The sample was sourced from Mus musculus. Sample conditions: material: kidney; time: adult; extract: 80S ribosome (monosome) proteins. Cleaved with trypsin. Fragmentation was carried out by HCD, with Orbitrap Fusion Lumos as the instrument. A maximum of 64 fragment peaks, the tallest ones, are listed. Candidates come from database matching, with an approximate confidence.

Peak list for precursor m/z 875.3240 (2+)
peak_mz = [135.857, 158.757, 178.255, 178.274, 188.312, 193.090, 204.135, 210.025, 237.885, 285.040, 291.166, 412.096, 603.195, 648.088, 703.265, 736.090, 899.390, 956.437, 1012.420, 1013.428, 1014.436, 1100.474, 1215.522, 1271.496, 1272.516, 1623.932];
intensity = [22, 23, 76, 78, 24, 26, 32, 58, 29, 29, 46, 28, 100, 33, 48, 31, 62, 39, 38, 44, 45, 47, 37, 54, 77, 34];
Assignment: DC[+57.0215]SDGSDESDLC[+57.0215]PHR, possible
Neutral mass: 1748.633 Da
Fragment matches: 1013.428: y8; 1014.436: y8 isotope; 1215.522: y10; 1272.516: y11